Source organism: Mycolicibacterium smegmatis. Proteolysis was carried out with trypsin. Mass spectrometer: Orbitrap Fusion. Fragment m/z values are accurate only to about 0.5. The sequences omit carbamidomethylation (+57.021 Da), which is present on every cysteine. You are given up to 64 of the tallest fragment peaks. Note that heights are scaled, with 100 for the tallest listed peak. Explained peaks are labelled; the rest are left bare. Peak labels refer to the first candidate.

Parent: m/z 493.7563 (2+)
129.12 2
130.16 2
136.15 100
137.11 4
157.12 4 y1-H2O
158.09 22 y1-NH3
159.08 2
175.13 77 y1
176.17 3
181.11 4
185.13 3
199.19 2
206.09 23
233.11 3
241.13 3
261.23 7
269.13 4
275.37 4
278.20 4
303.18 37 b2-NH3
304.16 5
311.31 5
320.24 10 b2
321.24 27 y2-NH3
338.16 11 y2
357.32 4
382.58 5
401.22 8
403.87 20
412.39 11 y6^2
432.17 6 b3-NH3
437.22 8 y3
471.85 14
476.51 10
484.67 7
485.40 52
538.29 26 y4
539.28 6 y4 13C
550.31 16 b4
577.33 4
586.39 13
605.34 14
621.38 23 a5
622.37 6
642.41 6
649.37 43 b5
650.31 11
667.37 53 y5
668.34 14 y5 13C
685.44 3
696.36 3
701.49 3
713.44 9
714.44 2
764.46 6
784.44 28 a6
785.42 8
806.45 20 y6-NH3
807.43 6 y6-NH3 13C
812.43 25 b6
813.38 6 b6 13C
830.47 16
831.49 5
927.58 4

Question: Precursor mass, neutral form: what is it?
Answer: A neutral mass of 985.498 Da follows from (m/z − 1.00728) × 2.

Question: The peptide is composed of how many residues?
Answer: 7 amino acid residues.

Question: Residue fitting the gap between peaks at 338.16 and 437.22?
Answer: They sit 99.06 apart, and that matches valine (V) (residue mass 99.07).

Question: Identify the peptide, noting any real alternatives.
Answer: YRETVYR
P(correct): 0.99